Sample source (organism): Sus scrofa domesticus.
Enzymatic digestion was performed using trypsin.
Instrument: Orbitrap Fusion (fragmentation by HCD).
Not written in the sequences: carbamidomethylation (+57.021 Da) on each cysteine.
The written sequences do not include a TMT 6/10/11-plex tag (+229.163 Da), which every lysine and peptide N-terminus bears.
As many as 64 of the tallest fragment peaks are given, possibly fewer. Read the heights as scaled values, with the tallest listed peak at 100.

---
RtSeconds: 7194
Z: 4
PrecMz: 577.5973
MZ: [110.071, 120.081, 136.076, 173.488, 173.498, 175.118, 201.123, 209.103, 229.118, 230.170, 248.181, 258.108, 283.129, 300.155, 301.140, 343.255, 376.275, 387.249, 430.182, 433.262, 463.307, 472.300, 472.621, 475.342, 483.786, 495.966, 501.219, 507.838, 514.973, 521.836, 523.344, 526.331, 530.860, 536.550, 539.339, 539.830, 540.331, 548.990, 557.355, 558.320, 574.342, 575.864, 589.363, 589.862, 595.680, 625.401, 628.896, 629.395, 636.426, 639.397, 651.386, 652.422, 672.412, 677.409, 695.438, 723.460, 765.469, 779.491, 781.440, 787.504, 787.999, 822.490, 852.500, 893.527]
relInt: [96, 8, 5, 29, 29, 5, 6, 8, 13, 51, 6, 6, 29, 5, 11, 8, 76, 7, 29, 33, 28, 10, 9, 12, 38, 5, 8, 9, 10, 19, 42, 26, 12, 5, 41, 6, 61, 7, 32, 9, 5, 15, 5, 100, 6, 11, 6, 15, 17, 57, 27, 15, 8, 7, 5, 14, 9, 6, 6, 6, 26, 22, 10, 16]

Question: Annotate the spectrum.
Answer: 110.071 immonium H, 120.081 immonium F, 136.076 immonium Y, 209.103 int. HA, 230.170 tag ion, 258.108 int. AGE, 300.155 int. GEL, 376.275 y1, 433.262 b3++, 483.786 b4++, 495.966 b9+++, 514.973 b10+++, 523.344 y2, 540.331 b5++, 574.342 int. KDT, 589.862 b6++, 595.680 b12+++, 636.426 y3, 639.397 b7++, 765.469 y4, 822.490 y5, 893.527 y6

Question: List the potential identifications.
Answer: YKDTIVVHAGELFK
Confidence: confident, 99%

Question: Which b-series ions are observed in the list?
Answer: b3, b4, b5, b6, b7, b9, b10 and b12.

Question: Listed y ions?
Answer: y1, y2, y3, y4, y5 and y6.

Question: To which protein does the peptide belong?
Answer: Titin (A0A480SN35), residues 17324 to 17337; the same sequence is also encoded elsewhere (other genes: 19).

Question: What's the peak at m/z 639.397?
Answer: Ion: b7++. m/z: 639.397. Corresponds to the first 7 residues (YKDTIVV), charge 2+.